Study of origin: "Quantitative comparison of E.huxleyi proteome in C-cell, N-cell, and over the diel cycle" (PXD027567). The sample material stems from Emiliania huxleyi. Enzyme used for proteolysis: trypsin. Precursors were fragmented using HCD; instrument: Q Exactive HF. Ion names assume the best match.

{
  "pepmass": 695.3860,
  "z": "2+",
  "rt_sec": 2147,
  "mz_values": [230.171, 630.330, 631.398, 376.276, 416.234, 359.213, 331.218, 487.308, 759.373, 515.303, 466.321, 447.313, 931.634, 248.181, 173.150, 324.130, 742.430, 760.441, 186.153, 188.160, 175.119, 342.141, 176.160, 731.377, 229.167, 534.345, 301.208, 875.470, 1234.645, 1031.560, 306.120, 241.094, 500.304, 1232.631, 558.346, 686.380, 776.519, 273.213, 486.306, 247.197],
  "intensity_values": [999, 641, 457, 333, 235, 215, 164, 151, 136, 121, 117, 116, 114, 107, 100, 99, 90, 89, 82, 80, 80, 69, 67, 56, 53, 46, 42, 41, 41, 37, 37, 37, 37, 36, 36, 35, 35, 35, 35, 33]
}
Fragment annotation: 230.17 [tag ion], 331.22 [a1], 359.21 [b1], 376.28 [y1], 416.23 [b2], 447.31 [y2], 487.31 [a3], 515.30 [b3], 534.35 [y3], 630.33 [b4], 631.40 [y4], 686.38 [parent-H2O++], 731.38 [a5], 742.43 [y5-H2O], 759.37 [b5], 760.44 [y5], 875.47 [y6], 1031.56 [y8]
Call: [TMT6plex]-EGVDEPSAK[TMT6plex]
Probability correct: 99%
Mods: a TMT 6/10/11-plex tag on the N-terminus and a TMT 6/10/11-plex tag on K9 | Elemental formula: C54[13C]8H102N12[15N]2O21 | Monoisotopic mass: 1388.7553 Da | Backbone bonds with an ion: 8 of 8 | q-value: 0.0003 | Precursor neutral mass: 1388.757 Da | Order taken from the database: none